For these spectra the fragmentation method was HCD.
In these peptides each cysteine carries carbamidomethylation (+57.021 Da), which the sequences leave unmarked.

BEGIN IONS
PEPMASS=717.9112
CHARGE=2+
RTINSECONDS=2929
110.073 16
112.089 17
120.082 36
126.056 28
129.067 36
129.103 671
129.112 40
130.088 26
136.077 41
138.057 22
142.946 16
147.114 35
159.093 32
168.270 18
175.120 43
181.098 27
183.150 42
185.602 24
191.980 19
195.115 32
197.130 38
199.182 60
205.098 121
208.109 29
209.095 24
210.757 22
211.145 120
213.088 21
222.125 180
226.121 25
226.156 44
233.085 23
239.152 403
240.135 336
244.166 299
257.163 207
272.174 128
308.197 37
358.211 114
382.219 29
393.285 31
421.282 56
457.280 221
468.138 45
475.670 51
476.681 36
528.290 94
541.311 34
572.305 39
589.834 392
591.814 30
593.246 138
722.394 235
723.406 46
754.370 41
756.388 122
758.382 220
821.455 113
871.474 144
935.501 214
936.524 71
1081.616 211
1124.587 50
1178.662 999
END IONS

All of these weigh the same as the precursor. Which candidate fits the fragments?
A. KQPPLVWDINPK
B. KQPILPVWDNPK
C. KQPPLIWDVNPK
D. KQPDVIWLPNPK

C, sequence KQPPLIWDVNPK.

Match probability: 0.99
Ion assignments: 129.103 [y1-H2O], 130.088 [y1-NH3], 147.114 [y1], 159.093 [immonium W], 183.150 [int. PL-CO], 195.115 [int. PP], 211.145 [int. PL], 226.121 [int. QP], 226.156 [y2-H2O], 239.152 [b2-H2O], 240.135 [b2-NH3], 244.166 [y2], 257.163 [b2], 308.197 [int. PPL], 358.211 [y3], 421.282 [int. PPLI], 457.280 [y4], 541.311 [y9 2+], 572.305 [y5], 589.834 [y10 2+], 722.394 [int. PPLIWD], 758.382 [y6], 871.474 [y7], 1081.616 [y9], 1178.662 [y10]